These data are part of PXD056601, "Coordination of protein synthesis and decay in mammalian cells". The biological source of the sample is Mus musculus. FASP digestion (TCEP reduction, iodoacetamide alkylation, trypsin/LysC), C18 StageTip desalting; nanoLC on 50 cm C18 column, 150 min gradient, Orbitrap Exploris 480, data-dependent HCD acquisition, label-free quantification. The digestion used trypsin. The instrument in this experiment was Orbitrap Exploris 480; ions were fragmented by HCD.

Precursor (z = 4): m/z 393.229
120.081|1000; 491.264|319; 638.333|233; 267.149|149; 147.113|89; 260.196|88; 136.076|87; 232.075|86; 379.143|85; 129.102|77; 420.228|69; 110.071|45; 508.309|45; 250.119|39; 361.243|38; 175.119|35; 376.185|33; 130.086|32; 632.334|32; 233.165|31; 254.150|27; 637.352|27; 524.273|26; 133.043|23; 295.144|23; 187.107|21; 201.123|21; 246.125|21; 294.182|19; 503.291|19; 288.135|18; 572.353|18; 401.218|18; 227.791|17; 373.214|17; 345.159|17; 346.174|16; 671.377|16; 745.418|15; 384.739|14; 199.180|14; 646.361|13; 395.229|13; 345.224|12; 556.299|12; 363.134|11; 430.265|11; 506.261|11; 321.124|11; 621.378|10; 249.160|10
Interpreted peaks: 175.119 y1+, 503.291 y4+, 632.334 y5+, 745.418 y6+, 373.214 y6++, 120.081 b2-H2O++
ID: QKVENLLLEAEKR
Reliability: 90%
Alternatives: nothing close
Modifications: none | Intensity explained: 36% | Bond coverage: 4 of 12 | From protein: Rho-associated protein kinase 2 (Rock2, P70336)